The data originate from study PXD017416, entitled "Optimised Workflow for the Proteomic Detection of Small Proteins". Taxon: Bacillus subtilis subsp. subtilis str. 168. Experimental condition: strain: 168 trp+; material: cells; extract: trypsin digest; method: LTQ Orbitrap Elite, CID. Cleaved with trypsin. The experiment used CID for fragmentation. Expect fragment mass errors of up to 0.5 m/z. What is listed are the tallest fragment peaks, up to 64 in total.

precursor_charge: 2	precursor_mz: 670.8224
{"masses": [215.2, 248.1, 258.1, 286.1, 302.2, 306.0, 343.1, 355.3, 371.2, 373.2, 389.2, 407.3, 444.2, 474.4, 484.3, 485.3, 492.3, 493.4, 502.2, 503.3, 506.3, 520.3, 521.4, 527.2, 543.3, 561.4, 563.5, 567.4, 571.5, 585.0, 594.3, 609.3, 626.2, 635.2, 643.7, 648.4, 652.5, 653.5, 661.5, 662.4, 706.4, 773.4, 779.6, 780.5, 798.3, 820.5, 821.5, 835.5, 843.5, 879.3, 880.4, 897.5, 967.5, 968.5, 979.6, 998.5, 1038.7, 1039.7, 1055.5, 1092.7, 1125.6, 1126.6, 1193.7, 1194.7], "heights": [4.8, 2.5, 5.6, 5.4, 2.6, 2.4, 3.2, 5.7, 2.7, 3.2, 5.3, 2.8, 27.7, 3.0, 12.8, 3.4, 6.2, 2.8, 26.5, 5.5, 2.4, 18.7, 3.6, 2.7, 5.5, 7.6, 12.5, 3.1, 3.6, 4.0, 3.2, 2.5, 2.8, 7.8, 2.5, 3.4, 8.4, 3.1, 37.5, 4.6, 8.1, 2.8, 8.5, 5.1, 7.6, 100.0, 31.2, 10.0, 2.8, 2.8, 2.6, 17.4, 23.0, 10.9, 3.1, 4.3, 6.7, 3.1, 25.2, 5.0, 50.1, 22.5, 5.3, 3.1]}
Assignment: (+57.02)-DLGYEYVPAEK (75%); alternatively D(+57.02)LGYEYVPAEK (10%)
These differ only in where the modification sits.
Measured neutral mass: 1339.630 Da
Peak assignments for the first candidate: b2 = 286.1; b3 = 343.1; y4 = 444.2; b4 = 506.3; y5 = 543.3; b5 = 635.2; precursor-H2O++ = 661.5; y6 = 706.4; b6 = 798.3; y7 = 835.5; b7 = 897.5; y8 = 998.5; y9 = 1055.5